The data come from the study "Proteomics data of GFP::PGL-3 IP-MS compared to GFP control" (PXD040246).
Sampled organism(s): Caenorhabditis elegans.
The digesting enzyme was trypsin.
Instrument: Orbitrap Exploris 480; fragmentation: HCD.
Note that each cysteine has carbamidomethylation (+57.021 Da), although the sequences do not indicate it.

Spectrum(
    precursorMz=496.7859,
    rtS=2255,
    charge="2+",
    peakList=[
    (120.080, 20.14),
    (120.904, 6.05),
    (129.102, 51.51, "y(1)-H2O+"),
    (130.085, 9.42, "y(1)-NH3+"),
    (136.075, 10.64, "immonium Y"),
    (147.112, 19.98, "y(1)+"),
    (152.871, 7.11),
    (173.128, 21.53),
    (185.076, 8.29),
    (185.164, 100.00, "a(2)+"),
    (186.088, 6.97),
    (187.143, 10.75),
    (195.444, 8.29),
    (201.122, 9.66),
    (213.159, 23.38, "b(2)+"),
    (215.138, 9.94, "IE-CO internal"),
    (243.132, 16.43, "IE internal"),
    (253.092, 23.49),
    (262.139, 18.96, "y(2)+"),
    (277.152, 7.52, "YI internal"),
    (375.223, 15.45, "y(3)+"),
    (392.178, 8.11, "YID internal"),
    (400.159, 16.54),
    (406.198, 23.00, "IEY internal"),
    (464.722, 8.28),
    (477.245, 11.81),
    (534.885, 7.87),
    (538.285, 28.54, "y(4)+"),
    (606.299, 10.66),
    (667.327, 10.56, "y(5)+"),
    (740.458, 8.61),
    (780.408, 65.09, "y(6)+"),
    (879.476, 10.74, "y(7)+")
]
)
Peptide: IVIEYIDK (prob. 0.99)
Calculated monoisotopic mass: 991.5590 Da | Error: -1.8 ppm | Cleavages seen: 7 of 7 | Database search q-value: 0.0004 | From protein: Protein lin-25 (lin-25, Q10573) | Location: 12-19 | Taxon: Caenorhabditis elegans